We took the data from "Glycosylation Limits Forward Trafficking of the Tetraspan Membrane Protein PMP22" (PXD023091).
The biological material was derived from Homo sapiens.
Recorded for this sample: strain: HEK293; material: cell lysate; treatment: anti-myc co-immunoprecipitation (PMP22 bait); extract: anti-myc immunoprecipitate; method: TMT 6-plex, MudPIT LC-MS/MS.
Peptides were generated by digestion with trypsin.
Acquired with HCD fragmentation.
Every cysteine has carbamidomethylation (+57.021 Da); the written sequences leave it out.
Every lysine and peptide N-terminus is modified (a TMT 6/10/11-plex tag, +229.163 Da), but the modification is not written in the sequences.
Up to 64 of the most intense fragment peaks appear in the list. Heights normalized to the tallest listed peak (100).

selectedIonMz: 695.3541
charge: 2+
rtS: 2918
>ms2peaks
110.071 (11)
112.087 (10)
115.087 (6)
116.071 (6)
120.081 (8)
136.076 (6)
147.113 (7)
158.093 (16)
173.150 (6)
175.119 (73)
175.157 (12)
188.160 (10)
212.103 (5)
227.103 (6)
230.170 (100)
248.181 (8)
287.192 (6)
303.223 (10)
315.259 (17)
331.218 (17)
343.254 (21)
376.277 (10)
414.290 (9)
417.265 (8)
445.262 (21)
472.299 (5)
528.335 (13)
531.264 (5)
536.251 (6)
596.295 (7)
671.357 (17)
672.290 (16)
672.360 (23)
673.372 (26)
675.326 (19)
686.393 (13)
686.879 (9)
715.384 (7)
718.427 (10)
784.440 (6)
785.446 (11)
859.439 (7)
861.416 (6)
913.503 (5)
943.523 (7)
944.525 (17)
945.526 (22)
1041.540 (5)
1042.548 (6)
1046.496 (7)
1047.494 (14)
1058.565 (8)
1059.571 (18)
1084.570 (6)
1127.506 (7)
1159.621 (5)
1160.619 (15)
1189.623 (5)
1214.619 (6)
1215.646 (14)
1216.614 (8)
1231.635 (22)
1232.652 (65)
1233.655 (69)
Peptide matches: {"LEQN[Deamidated]GSPMGAR": "fairly high, 95%"}
Elemental formula: C54[13C]4H97N16[15N]O20S; Theoretical neutral mass: 1388.6921 Da; Cleavages seen: 5 of 10; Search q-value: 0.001; Observed mass: 1388.694 Da; Order not fixed by the main ion series: Q3-N4, G5-S6, P7-A10
Peak identities: immonium R-NH3 112.087, y1-NH3 158.093, y1 175.119, cleaved tag 230.170, a1 315.259, b1 343.254, b2 472.299, y7 675.326, b4 715.384, b6 859.439